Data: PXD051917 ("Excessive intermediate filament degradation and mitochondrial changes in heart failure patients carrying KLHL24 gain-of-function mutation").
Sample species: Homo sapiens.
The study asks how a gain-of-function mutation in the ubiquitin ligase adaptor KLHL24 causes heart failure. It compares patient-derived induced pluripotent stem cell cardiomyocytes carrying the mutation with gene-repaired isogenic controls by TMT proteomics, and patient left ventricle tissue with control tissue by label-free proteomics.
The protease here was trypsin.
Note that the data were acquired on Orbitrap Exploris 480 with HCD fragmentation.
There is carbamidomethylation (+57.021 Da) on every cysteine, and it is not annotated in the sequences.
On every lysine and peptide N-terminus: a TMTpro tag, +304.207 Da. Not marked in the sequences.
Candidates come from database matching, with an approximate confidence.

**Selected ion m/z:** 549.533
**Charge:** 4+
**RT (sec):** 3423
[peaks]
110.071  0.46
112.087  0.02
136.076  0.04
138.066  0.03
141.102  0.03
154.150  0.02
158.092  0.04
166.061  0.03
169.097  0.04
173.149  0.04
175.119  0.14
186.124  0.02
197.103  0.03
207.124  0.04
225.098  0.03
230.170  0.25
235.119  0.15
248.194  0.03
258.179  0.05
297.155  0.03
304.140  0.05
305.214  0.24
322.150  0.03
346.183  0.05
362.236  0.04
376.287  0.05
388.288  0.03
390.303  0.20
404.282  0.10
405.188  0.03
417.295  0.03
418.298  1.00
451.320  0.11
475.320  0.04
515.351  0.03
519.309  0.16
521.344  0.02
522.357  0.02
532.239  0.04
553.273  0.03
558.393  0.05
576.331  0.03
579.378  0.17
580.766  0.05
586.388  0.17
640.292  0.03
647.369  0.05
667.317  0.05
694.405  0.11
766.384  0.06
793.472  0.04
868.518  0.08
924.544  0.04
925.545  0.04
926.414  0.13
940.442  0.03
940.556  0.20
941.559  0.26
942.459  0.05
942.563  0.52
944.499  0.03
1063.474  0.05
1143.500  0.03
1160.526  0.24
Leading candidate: LPAQPSHPHCVNNTYR (prob. 0.99)
Monoisotopic mass: 2194.1026 Da
Protein: Kelch-like protein 22 (KLHL22, Q53GT1)
Protein's organism: Homo sapiens
Measured neutral mass: 2194.103 Da
Labelled peaks: 110.071 imm H; 112.087 imm R-NH3; 136.076 imm Y; 141.102 int(PA-CO); 158.092 y1-NH3; 169.097 int(PA); 175.119 y1; 197.103 int(SH-CO); 207.124 int(HP-CO); 225.098 int(SH); 235.119 int(HP); 297.155 int(PAQ); 304.140 int(PSH-H2O); 305.214 tag ion; 322.150 int(PSH); 390.303 a1; 418.298 b1; 515.351 b2; 532.239 y8(2+); 553.273 y4; 558.393 a3; 580.766 y9(2+); 586.388 b3; 640.292 y10-H2O(2+); 667.317 y5; 766.384 y6; 926.414 y7; 1063.474 y8; 1143.500 y9-NH3; 1160.526 y9